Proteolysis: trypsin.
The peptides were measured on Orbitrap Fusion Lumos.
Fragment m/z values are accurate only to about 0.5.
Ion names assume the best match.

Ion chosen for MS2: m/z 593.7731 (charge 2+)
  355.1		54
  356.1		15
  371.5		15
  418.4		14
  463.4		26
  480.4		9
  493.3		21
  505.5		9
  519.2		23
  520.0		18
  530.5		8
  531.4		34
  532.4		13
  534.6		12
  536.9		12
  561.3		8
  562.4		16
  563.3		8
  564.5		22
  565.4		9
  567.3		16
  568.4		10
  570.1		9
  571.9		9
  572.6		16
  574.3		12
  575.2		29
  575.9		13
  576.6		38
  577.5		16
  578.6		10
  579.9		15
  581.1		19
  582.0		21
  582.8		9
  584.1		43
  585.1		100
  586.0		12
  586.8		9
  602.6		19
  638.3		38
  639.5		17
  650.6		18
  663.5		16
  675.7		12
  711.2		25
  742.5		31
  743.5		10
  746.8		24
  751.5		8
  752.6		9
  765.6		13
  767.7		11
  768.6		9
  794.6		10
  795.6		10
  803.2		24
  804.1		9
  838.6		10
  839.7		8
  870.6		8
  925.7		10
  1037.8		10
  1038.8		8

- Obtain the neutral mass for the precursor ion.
  Subtract 1.00728 from the m/z and multiply the result by 2: 1185.532 Da.

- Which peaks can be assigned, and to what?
  y3 at 418.4, y4 at 531.4, y5 at 602.6, y6 at 765.6, b4-H2O at 567.3, b5-H2O at 638.3, b6-H2O at 751.5, precursor-H2O^2+ at 585.1, y4 isotope at 532.4, b5-H2O isotope at 639.5

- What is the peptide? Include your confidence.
  1. EYEYALQDR (98%)

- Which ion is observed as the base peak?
  The signal at m/z 585.1 corresponds to precursor-H2O^2+, namely the whole peptide after loss of water.

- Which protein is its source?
  Uncharacterized protein (SELMODRAFT_109750, D8S696), residues 593 to 601 (shared; other genes: 1).